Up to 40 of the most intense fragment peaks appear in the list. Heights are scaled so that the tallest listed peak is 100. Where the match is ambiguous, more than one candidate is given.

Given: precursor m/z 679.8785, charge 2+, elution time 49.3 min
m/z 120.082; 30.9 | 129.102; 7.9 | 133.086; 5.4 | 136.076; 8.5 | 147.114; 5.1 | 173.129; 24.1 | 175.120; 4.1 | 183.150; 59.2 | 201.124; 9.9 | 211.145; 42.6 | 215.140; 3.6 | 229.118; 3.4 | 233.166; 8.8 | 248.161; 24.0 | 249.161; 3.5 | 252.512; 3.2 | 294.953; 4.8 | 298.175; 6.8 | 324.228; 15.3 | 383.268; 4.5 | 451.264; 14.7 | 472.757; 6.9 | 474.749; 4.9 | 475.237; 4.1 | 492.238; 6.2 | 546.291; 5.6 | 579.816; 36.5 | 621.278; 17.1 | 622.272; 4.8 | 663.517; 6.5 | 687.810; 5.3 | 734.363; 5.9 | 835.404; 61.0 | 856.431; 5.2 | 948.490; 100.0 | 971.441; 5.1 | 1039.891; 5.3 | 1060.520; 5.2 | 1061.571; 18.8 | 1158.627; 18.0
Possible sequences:
1. LSPIITLEEDTK [99%]
Modified residues: none | Molecular formula: C60H103N13O22 | Calculated monoisotopic mass: 1357.7341 Da | Mass error: +6.2 ppm | Matched intensity: 75% | Cleavages seen: 8 of 11 | Measured neutral mass: 1357.742 Da | Residues the ladder does not order: L1-S2, E8-D10
Fragment assignments:
  129.102 y1-H2O
  147.114 y1
  173.129 a2
  183.150 PI-CO internal
  201.124 b2
  211.145 PI internal
  215.140 IT internal
  248.161 y2
  298.175 b3
  324.228 PII internal
  474.749 y8^2+
  579.816 y10^2+
  621.278 y5
  734.363 y6
  835.404 y7
  948.490 y8
  1061.571 y9
  1158.627 y10

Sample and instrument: Taxonomy: Homo sapiens. For these spectra the fragmentation method was HCD.